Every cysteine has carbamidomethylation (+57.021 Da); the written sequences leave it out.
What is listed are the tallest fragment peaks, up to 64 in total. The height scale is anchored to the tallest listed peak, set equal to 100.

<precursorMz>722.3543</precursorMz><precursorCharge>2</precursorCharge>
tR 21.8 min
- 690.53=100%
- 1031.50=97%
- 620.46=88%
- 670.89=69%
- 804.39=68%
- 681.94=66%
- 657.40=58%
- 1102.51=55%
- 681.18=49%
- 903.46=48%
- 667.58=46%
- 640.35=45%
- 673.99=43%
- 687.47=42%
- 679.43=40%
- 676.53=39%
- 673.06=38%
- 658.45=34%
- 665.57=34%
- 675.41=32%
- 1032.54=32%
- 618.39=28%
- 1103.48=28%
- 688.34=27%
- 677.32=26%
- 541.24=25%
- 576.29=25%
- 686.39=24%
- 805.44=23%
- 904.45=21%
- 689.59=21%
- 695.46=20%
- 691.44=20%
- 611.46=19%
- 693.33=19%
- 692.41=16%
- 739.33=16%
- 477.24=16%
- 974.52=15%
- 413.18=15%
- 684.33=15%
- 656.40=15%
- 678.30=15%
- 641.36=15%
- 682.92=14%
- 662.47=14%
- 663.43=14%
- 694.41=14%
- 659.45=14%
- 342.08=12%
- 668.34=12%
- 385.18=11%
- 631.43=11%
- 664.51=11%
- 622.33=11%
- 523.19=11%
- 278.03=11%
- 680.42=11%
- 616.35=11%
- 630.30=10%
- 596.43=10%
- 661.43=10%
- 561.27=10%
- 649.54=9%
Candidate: M[Oxidation]GHAGAVVSGGQGTAK
Confidence: near certain, 99%
Modified residues: oxidation on M1
Calculated monoisotopic mass: 1442.6936 Da
Precursor error: +0.3 ppm
Cleavages seen: 9 of 15
Stretches of unproven order: M1-G2, G11-K16
Identified fragments: 342.08 b3, 385.18 a4, 413.18 b4, 523.19 b6-H2O, 541.24 b6, 561.27 y6, 618.39 y7, 620.46 y14++, 622.33 b7-H2O, 640.35 b7, 641.36 b7 iso1, 739.33 b8, 804.39 y9, 805.44 y9 iso1, 903.46 y10, 904.45 y10 iso1, 974.52 y11, 1031.50 y12, 1032.54 y12 iso1, 1102.51 y13, 1103.48 y13 iso1

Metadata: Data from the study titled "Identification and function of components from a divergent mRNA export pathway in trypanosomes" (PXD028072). The origin of the sample is Trypanosoma cruzi Dm28c. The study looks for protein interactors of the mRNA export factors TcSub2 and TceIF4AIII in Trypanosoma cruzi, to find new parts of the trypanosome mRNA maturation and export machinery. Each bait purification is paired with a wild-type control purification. Recorded for this sample: strain: Dm28c; genotype: wild type. The protein sample was treated with trypsin for digestion. Spectra were acquired on LTQ Orbitrap XL ETD. Expect fragment mass errors of up to 0.5 m/z.